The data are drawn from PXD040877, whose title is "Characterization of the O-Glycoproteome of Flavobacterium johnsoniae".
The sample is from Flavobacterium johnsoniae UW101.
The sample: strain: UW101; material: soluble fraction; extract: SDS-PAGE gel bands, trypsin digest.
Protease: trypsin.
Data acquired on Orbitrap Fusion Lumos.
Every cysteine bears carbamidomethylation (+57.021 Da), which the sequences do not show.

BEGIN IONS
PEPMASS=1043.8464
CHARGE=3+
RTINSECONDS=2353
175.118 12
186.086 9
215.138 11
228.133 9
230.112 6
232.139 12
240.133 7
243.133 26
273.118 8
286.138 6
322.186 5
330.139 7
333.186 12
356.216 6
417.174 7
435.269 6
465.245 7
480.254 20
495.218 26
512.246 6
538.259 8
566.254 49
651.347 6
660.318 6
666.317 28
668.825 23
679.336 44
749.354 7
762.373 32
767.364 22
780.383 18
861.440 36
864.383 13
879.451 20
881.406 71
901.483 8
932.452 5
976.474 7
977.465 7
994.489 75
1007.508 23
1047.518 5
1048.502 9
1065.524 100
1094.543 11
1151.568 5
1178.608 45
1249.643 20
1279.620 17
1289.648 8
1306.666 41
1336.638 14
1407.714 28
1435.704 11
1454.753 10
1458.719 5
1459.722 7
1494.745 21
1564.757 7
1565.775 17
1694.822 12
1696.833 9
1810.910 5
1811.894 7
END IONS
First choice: DELHAITVQSGQGVEASTGALAINTGEFTGR [99%]
Molecular formula: C132H213N39O49 | Calculated mass: 3128.5374 Da | Error: -6.4 ppm | Backbone bonds with an ion: 26 of 30 | Stretches of unproven order: D1-H4, G26-E27
Fragment matches:
175.118 y1
186.086 GQ internal
215.138 IT internal
228.133 VQ internal
230.112 TGA internal
232.139 y2
243.133 EL internal
273.118 QSG internal
286.138 GVE internal
322.186 LHA internal
330.139 SGQG internal
333.186 y3
435.269 LHAI internal
480.254 y4
495.218 b4
538.259 a5
566.254 b5
651.347 a6
666.317 y6
668.825 b13++
679.336 b6
749.354 y7-H2O
762.373 b7-H2O
767.364 y7
780.383 b7
861.440 b8-H2O
864.383 y8-NH3
879.451 b8
881.406 y8
976.474 b20++
977.465 y9-NH3
994.489 y9
1007.508 b9
1047.518 y10-H2O
1048.502 y10-NH3
1065.524 y10
1094.543 b10
1151.568 b11
1178.608 y11
1249.643 y12
1279.620 b12
1289.648 y13-NH3
1306.666 y13
1336.638 b13
1407.714 y14
1435.704 b14
1494.745 y15
1564.757 b15
1565.775 y16
1694.822 y17